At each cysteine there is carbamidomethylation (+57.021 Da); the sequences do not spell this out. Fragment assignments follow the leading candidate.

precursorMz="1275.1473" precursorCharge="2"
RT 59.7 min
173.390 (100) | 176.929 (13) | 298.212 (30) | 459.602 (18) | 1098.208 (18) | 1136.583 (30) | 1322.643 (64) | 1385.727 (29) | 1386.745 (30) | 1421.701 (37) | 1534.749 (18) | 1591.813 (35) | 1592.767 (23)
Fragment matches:
1136.583  y10+
1322.643  y12+ +DA
1421.701  y13+ +V
1591.813  y15+ +GL
298.212  b3+ +ALL
Peptide call: ALLLTGEEMGLVDANSTVVQDAFR (confidence 0.60)
Measured neutral mass: 2548.280 Da

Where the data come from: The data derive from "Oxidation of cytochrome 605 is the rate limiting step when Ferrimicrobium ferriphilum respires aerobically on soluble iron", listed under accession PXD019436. In terms of species, the sample is from Ferrimicrobium acidiphilum DSM 19497. Sample conditions: run type: fraction series; strain: DSM 19497; material: cells; fraction: basic reverse phase fraction 12. The peptides come from proteins digested with trypsin. MS instrument: Orbitrap Fusion | fragmentation: HCD.